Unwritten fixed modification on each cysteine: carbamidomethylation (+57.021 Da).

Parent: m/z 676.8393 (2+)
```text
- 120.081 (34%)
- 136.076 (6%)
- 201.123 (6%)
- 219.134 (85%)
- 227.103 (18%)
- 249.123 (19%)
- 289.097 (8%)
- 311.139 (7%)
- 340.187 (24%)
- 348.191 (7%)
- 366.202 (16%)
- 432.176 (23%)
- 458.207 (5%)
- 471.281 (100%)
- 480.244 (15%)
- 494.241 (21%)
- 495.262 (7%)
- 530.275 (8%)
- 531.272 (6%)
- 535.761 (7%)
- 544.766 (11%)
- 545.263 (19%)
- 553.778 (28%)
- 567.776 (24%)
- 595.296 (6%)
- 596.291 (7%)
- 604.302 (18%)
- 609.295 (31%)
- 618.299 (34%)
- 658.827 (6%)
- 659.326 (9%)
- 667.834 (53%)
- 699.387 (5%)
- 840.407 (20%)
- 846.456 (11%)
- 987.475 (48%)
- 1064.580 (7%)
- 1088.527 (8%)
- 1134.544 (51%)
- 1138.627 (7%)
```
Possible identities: {"CQKLFYFFTV": "secure"}
Molecular formula: C67H93N13O15S
Calculated mass: 1351.6635 Da
Share of listed intensity explained: 60%
Cleavages seen: 6 of 9
Residues whose order the peaks leave open: C1-Q2, K3-L4, F5-Y6
Interpreted peaks:
mz,ion
120.08,immonium F
136.08,immonium Y
201.12,y2-H2O
219.13,y2
249.12,internal-FT
289.10,b2
311.14,internal-FY
348.19,y3-H2O
366.20,y3
458.21,internal-FYF
494.24,b7++
495.26,y4-H2O
530.28,b4
567.78,b8++
609.30,b9-H2O++
618.30,b9++
667.83,p-H2O++
840.41,b6
987.48,b7
1064.58,y8
1134.54,b8

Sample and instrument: Conditions of this sample: run type: standard. Fragmentation was done with HCD. Source: synthetic peptides.